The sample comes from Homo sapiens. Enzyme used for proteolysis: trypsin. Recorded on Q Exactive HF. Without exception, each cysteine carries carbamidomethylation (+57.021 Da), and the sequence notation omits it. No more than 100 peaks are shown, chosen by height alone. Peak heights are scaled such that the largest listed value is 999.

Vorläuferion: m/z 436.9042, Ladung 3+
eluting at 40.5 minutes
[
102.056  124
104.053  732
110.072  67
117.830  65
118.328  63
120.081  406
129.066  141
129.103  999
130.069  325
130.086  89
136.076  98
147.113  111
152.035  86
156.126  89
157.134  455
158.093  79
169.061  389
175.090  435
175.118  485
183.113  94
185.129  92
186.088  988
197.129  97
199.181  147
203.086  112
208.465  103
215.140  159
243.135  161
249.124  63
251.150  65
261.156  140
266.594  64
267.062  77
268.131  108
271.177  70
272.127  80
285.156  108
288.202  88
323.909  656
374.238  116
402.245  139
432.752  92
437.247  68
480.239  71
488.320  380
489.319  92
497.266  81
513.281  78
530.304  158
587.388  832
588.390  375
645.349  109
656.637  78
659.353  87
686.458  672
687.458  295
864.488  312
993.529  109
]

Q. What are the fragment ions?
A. 102.056 is imm. E, 104.053 is imm. M, 120.081 is imm. F, 129.103 is y(1)-H2O, 130.086 is y(1)-NH3, 147.113 is y(1), 175.090 is a(2), 203.086 is b(2), 261.156 is y(2), 374.238 is y(3), 432.752 is y(8)++, 497.266 is y(9)++, 864.488 is y(8), 993.529 is y(9)

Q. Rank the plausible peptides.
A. MAIESAGFKLNK
Certainty: confident, 99%
Likely interfering peptide: GQVVSLIR (2+, m/z 436.27): 175.118 is y(1), 186.088 is b(2), 285.156 is b(3), 288.202 is y(2), 488.320 is y(4), 587.388 is y(5), 686.458 is y(6)